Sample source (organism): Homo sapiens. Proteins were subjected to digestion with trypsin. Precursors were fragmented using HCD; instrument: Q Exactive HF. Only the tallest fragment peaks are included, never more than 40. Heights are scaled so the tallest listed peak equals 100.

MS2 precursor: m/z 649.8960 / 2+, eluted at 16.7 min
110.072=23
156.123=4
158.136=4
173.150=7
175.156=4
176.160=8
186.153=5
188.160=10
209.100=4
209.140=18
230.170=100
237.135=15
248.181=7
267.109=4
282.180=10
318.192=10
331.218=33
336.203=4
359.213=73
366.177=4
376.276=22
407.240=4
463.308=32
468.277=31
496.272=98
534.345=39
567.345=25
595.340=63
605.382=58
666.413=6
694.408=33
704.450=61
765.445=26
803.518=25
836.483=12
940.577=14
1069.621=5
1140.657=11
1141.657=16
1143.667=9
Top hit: (tmt)-EHVVAASK(tmt)
Chance of being right: 99%
Modified residues: a TMT 6/10/11-plex tag on the N-terminus and a TMT 6/10/11-plex tag on K8; Formula: C52[13C]8H101N13[15N]2O16; Share of listed intensity explained: 87%; Cleavages seen: 7 of 7
Peak assignments: 376.276: y_1, 463.308: y_2, 534.345: y_3, 605.382: y_4, 704.450: y_5, 803.518: y_6, 940.577: y_7, 359.213: b_1, 496.272: b_2, 595.340: b_3, 694.408: b_4, 765.445: b_5, 836.483: b_6, 331.218: a_1, 468.277: a_2, 567.345: a_3, 666.413: a_4, 209.140: int(HV-CO), 237.135: int(HV), 336.203: int(HVV), 407.240: int(HVVA), 110.072: H immonium, 230.170: cleaved tag